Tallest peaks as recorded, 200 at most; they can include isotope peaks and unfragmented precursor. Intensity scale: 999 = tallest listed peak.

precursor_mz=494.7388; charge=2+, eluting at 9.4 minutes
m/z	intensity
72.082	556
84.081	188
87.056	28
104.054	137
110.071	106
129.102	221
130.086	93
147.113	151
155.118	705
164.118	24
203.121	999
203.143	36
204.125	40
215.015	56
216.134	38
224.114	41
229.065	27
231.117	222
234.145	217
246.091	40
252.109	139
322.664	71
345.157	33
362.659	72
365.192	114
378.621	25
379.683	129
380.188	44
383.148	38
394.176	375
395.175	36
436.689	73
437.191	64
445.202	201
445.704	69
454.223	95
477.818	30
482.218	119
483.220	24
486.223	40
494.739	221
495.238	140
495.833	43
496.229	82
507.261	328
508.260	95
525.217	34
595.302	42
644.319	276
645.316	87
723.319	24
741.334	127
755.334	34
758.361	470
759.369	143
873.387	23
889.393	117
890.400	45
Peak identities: 72.082: immonium V, 84.081: immonium K-NH3, 87.056: immonium N, 104.054: immonium M, 110.071: immonium H, 129.102: y1-H2O, 130.086: y1-NH3, 147.113: y1, 203.121: a2, 204.125: a2 isotope, 216.134: y2-H2O, 224.114: NH-CO internal, 231.117: b2, 234.145: y2, 246.091: MN internal, 252.109: NH internal, 322.664: y5++, 345.157: b3, 365.192: NHI internal, 379.683: y6++, 380.188: y6++ isotope, 383.148: MNH internal, 394.176: y3, 395.175: y3 isotope, 436.689: y7-NH3++, 437.191: y7-NH3++ isotope, 445.202: y7++, 445.704: y7++ isotope, 454.223: a4, 482.218: b4, 483.220: b4 isotope, 486.223: precursor-NH3++, 494.739: precursor++, 495.238: precursor++ isotope, 507.261: y4, 508.260: y4 isotope, 595.302: b5, 644.319: y5, 741.334: y6-NH3, 755.334: b6, 758.361: y6, 759.369: y6 isotope
Match: VMNHIC[Carbamidomethyl]SK, very strong, 99%
Modifications: carbamidomethylation on C6 | Calculated monoisotopic mass: 987.4630 Da | Precursor error: +0.0 ppm | Backbone bonds with an ion: 7 of 7 | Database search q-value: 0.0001 | Source protein: Afamin (AFM, P43652) | Position in protein: 284-291 | Organism: Homo sapiens | Measured neutral mass: 987.463 Da

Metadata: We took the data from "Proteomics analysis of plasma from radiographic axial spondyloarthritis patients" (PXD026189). The sample was obtained from Homo sapiens. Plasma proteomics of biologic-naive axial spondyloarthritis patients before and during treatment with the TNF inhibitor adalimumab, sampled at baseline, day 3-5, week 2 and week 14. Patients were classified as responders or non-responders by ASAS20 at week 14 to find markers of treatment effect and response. Conditions of this sample: material: depleted plasma; treatment: adalimumab; clinical group: axial spondyloarthritis, non-responder. Protein digestion was performed with trypsin. Data acquired on Q Exactive HF.